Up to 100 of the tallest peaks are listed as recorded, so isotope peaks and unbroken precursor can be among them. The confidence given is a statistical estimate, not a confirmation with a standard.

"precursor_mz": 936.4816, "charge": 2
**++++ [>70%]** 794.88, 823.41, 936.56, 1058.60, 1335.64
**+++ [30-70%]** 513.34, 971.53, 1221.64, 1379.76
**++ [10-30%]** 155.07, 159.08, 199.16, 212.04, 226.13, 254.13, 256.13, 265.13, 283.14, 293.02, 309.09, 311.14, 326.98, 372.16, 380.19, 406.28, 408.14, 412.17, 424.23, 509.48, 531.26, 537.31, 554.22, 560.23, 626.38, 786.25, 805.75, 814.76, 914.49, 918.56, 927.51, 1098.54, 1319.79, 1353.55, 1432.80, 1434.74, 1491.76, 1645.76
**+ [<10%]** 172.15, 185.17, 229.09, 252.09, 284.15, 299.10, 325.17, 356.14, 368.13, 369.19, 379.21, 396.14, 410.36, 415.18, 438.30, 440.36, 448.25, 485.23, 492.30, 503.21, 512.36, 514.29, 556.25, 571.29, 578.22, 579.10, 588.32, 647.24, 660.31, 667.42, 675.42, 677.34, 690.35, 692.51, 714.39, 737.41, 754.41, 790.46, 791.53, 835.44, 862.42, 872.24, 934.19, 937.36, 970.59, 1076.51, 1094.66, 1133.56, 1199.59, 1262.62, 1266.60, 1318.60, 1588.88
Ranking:
#1 LLGPGVNYSGC[+57.0215]QITWAK[+8.0142] | very high, 99%
Molecular formula: C78[13C]6H130N20[15N]2O24S
Monoisotopic mass: 1870.9491 Da
Precursor error: -0.2 ppm
Share of listed intensity explained: 46%
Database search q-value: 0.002
Neutral mass: 1870.949 Da
Fragment annotation: 155.07 -> y(1), 159.08 -> Imm-W, 199.16 -> a(2), 226.13 -> y(2), 410.36 -> a(5), 412.17 -> y(3), 438.30 -> b(5), 509.48 -> a(6), 513.34 -> y(4), 514.29 -> y(4) M+1, 537.31 -> b(6), 626.38 -> y(5), 754.41 -> y(6), 794.88 -> y(14)++, 823.41 -> y(15)++, 914.49 -> y(7), 927.51 -> precursor-H2O++, 971.53 -> y(8), 1058.60 -> y(9), 1221.64 -> y(10), 1318.60 -> y(11)-NH3, 1335.64 -> y(11), 1432.80 -> a(14), 1434.74 -> y(12), 1491.76 -> y(13), 1588.88 -> y(14), 1645.76 -> y(15)

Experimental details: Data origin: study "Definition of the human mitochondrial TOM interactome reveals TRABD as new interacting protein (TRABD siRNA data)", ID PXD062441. Species of origin: Homo sapiens. Conditions of this sample: strain: HEK293 Flp-In T-REx; material: whole cell lysate; medium: SILAC DMEM high glucose with 10% dialyzed FBS; time: 72 h after siRNA transfection; silac mix: TRABD siRNA versus non-targeting siRNA. Digestion protease: trypsin. Precursors were fragmented using HCD; instrument: Orbitrap Ascend. Fragment m/z values are accurate only to about 0.5.